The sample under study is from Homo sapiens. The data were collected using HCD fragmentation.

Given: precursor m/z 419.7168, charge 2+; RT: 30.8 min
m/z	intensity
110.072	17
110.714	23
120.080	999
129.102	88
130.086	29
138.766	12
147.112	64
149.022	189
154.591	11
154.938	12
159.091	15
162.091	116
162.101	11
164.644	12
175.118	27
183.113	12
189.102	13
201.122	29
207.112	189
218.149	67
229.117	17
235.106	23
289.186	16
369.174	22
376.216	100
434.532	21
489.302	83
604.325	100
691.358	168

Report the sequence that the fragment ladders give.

The precursor is at m/z 419.7168, its charge is 2+, and its neutral mass is 837.419 Da.

y ladder (C-terminus first), start = water + proton (19.018):
y1 147.112: +128.094 = K
y2 218.149: +71.037 = A
y3 289.186: +71.037 = A
y4 376.216: +87.030 = S
y5 489.302: +113.086 = L/I
y6 604.325: +115.023 = a mass that would fit D
y7 691.358: +87.033 = S
From the end of the y ladder to the whole peptide (MH+): 147.07 = F

Reading, N- to C-terminus: FS[115.023]LSAAK (unresolved stretches are given as masses). L is written for L/I.

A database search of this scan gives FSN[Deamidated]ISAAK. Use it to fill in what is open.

N[Deamidated] weighs 115.027, for the gap of 115.023.
The whole peptide comes to 837.423 Da, against 837.419 measured.

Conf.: 99%
Peak assignments: {"immonium F": 120.08, "a(2)": 207.11, "y(7)": 691.36, "y(4)": 376.22, "y(6)": 604.33, "y(1)-H2O": 129.10, "y(5)": 489.30, "y(2)": 218.15, "y(1)": 147.11, "y(2)-NH3": 201.12, "y(1)-NH3": 130.09, "b(2)": 235.11, "int. N[Deamidated]I": 229.12, "y(3)": 289.19}